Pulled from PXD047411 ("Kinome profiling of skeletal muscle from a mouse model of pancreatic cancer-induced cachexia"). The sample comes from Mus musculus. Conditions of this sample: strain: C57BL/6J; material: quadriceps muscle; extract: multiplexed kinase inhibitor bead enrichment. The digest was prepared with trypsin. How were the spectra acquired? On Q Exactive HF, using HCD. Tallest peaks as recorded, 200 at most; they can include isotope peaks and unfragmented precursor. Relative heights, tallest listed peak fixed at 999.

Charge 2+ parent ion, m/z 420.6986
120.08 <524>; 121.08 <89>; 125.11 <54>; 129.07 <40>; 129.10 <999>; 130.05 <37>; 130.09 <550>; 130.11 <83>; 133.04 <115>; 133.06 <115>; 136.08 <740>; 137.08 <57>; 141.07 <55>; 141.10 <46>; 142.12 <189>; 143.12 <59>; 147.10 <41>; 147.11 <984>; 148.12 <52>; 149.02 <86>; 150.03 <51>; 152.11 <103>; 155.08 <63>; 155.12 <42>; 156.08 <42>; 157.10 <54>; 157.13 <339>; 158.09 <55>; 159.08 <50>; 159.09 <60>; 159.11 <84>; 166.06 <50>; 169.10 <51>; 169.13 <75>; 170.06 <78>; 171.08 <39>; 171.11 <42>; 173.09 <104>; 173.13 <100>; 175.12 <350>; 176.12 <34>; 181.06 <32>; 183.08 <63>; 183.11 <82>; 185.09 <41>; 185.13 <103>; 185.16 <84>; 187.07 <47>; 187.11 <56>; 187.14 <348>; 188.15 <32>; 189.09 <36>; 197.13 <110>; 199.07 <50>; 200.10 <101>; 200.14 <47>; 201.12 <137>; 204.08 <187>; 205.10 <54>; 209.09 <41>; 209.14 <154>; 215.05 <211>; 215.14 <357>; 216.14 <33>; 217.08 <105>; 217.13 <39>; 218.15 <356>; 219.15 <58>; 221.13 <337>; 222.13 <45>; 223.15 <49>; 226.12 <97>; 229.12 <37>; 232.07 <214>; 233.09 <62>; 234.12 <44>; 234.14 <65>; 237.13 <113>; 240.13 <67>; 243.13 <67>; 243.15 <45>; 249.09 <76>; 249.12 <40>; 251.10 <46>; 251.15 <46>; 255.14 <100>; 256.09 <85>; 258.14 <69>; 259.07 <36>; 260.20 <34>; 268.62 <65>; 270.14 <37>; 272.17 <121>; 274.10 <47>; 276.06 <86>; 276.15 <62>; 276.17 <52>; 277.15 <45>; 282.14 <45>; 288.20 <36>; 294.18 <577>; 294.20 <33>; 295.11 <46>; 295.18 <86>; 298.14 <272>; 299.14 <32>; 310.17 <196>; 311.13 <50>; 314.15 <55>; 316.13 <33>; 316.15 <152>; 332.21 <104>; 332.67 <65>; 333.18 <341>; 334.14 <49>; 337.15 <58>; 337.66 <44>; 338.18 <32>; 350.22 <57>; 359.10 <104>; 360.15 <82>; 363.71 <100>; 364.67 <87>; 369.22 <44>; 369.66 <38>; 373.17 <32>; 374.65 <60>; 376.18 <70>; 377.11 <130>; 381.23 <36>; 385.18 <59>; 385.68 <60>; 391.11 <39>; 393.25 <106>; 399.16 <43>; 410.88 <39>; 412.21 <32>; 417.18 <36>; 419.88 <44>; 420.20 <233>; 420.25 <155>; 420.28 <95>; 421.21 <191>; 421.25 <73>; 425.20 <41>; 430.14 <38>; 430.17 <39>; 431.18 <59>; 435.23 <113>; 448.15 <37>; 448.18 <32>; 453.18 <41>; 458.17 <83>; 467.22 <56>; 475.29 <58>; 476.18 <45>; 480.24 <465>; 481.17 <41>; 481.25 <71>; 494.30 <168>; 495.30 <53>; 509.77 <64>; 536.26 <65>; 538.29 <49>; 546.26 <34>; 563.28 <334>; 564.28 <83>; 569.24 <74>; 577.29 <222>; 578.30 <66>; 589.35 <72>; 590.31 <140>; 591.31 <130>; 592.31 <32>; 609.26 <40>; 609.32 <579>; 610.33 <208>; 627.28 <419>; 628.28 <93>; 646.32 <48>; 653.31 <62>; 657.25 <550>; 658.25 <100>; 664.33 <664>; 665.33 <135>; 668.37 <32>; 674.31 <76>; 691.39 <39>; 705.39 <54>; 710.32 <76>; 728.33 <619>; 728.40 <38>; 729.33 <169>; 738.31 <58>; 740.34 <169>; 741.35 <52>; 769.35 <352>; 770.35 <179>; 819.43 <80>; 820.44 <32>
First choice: AC[Carbamidomethyl]DTVFK
Confidence in the match: 99%
Chemical formula: C36H57N9O12S
Theoretical neutral mass: 839.3847 Da
Mass error: -2.5 ppm
Backbone bonds with an ion: 6 of 6
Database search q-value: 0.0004
Protein match: Titin (Ttn, A2ASS6)
Organism: Mus musculus
Labelled peaks: {"120.08": "imm(F)", "121.08": "imm(F) 13C", "129.10": "y1-H2O", "130.09": "y1-NH3", "130.11": "y1-H2O 13C", "133.04": "imm(C(cam))", "147.11": "y1", "148.12": "y1 13C", "204.08": "a2", "232.07": "b2", "276.17": "y2-H2O", "294.18": "y2", "295.18": "y2 13C", "298.14": "int DTV-H2O", "299.14": "int DTV-H2O 13C", "316.15": "int DTV", "359.10": "int C[Carbamidomethyl]DT-H2O", "376.18": "y6-H2O++", "377.11": "int C[Carbamidomethyl]DT", "385.18": "y6++", "393.25": "y3", "430.14": "b4-H2O", "448.15": "b4", "476.18": "int C[Carbamidomethyl]DTV", "494.30": "y4", "495.30": "y4 13C", "609.32": "y5", "610.33": "y5 13C", "769.35": "y6", "770.35": "y6 13C"}